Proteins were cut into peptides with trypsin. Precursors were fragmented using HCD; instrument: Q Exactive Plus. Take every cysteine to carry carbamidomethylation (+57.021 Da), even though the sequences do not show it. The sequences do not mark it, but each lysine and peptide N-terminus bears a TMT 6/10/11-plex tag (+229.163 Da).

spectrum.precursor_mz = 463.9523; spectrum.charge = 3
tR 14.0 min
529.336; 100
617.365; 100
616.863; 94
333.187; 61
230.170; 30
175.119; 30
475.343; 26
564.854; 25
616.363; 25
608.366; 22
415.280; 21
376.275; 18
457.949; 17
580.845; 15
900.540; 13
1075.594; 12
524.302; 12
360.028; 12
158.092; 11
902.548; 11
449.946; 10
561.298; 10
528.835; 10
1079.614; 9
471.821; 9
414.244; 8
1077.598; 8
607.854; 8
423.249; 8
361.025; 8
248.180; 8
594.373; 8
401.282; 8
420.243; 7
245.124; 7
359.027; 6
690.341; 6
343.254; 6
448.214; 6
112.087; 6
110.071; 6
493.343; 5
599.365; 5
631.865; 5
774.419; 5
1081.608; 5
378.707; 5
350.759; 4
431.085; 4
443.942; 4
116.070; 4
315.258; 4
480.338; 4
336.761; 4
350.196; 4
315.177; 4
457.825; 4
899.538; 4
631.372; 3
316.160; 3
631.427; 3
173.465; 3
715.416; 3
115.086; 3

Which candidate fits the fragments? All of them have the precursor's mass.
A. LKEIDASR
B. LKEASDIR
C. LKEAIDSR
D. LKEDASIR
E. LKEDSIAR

Final answer: A, LKEIDASR.

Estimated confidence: 0.99
Peaks accounted for:
112.09: imm. R-NH3
158.09: y1-NH3
175.12: y1
230.17: cleaved tag
245.12: y2-NH3
315.18: y3-H2O
315.26: a1
316.16: y3-NH3
333.19: y3
343.25: b1
350.76: b2 2+
415.28: b3 2+
448.21: y4
457.95: parent-H2O 3+
471.82: b4 2+
524.30: y7 2+
529.34: b5 2+
561.30: y5
564.85: b6 2+
599.37: b7-H2O 2+
608.37: b7 2+
690.34: y6
715.42: int. KEID